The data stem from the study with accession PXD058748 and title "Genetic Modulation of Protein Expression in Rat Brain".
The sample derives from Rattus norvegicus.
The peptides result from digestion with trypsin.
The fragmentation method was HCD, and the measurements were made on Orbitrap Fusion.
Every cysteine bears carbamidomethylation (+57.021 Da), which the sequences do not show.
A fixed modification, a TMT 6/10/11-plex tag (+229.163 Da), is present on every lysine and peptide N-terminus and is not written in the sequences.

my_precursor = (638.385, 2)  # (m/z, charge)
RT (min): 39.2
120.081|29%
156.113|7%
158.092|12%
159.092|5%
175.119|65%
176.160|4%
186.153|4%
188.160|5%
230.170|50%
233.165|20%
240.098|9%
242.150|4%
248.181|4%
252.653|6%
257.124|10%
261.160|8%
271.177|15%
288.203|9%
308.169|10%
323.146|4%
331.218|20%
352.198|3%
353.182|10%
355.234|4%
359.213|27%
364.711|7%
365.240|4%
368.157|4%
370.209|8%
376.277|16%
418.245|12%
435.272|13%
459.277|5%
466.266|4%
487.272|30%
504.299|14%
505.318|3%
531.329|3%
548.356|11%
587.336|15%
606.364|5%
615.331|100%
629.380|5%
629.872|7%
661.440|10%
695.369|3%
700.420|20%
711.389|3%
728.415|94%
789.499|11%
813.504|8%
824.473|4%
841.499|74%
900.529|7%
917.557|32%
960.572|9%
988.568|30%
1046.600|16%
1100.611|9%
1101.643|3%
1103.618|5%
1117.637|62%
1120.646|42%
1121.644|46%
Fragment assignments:
- 175.119: y1 +R
- 288.203: y2 +I
- 435.272: y3 +F
- 548.356: y4 +L
- 661.440: y5 +L
- 789.499: y6 +Q
- 917.557: y7 +Q
- 359.213: b1 +E
- 487.272: b2 +Q
- 615.331: b3 +Q
- 728.415: b4 +L
- 841.499: b5 +L
- 988.568: b6 +F
- 1101.643: b7 +I
- 158.092: y1-NH3
- 271.177: y2-NH3
- 418.245: y3-NH3
- 531.329: y4-NH3
- 900.529: y7-NH3
- 711.389: b4-NH3
- 824.473: b5-NH3
- 587.336: a3
- 700.420: a4
- 813.504: a5
- 960.572: a6
- 629.380: prec-H2O²⁺
- 629.872: prec-NH3²⁺
- 233.165: internal LF-CO
- 242.150: internal QL
- 257.124: internal QQ
- 261.160: internal LF
- 355.234: internal QLL
- 370.209: internal QQL
- 120.081: immonium F
- 230.170: intact tag
Top candidate: EQQLLFIR, firm, 99%
Matched intensity: 69% | Bonds covered: 7 of 7 | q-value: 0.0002 | Source protein: Choline/ethanolamine kinase (Chkb, O54783)